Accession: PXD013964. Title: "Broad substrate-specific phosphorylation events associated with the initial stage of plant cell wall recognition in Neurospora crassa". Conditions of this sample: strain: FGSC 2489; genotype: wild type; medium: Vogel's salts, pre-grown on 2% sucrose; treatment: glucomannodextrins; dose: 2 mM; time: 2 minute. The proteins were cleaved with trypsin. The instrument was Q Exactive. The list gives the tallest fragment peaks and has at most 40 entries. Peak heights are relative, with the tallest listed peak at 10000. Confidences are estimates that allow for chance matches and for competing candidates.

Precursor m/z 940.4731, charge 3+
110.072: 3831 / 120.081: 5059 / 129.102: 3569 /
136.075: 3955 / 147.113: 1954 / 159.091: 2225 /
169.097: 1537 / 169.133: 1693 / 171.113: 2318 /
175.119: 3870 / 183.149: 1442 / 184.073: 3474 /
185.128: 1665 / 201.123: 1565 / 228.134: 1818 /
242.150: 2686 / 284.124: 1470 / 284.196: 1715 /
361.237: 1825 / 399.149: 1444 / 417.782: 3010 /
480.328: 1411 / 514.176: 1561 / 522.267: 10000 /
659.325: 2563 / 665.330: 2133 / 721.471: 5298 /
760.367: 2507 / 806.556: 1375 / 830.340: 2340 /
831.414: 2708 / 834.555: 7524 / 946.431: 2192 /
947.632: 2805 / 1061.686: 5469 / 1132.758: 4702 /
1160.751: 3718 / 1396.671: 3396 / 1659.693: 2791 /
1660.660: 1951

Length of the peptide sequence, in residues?
The peptide is 25 residues long.

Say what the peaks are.
175.119 is y1 | 522.267 is y4 | 659.325 is y5 | 760.367 is y6 | 831.414 is y7 | 946.431 is y8 | 1659.693 is y15 | 830.340 is y15(2+) | 480.328 is b4 | 721.471 is b6 | 361.237 is b6(2+) | 834.555 is b7 | 417.782 is b7(2+) | 947.632 is b8 | 1061.686 is b9 | 1160.751 is b10 | 806.556 is a7 | 1132.758 is a10 | 169.097 is internal PA | 228.134 is internal IN | 242.150 is internal LQ | 284.124 is internal PAD | 399.149 is internal PADD | 514.176 is internal PADDD | 110.072 is imm. H | 136.075 is imm. Y

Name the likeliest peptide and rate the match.
- RPLILQLINVPADDDAEDATHPSYR (confidence 90%)

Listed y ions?
y1, y4, y5, y6, y7, y8 and y15.

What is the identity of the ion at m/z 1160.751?
Identity of m/z 1160.751: b10 - the first 10 residues (RPLILQLINV), charge 1+.

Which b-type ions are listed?
b4, b6, b7, b8, b9 and b10.